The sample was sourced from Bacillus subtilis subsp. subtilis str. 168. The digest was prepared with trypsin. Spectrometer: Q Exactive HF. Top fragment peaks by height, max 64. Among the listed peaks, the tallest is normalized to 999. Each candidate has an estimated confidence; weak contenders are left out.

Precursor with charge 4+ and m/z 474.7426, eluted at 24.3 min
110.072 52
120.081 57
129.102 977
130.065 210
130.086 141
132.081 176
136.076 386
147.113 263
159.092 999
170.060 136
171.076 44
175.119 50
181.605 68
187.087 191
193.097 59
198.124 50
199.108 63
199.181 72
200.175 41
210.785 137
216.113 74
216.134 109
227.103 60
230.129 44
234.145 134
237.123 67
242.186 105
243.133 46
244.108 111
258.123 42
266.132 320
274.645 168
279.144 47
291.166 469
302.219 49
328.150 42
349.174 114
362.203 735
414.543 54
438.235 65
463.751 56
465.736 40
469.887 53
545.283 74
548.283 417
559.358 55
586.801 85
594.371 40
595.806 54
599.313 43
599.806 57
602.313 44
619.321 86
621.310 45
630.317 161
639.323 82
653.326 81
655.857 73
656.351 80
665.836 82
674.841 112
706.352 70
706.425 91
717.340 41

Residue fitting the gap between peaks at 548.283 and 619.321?
Gap of 71.038 observed, consistent with residue mass 71.037 for alanine (A).

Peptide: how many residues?
It has 17 residues.

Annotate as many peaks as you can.
147.113 y1, 234.145 y2, 291.166 y3, 362.203 y4, 181.605 y4(2+), 548.283 y5, 274.645 y5(2+), 619.321 y6, 706.352 y7, 242.186 b2, 463.751 b8(2+), 545.283 b9(2+), 595.806 b10(2+), 639.323 b11(2+), 674.841 b12(2+), 129.102 y1-H2O, 130.086 y1-NH3, 216.134 y2-H2O, 266.132 y5-NH3(2+), 586.801 b10-H2O(2+), 630.317 b11-H2O(2+), 665.836 b12-H2O(2+), 199.108 int PE-CO, 227.103 int PE, 230.129 int AW-CO, 258.123 int AW, 328.150 int PET, 136.076 Y immonium, 159.092 W immonium

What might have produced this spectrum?
IKNDKPETYTSAWAGSK
ID confidence: very high

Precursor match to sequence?
The deviation from the calculated m/z of 474.7429 is -0.6 ppm.

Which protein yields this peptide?
Uncharacterized membrane protein YvbJ (yvbJ, O32247), residues 463 to 479.

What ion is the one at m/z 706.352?
That peak, m/z 706.352, is y7: the last 7 residues (SAWAGSK), charge 1+.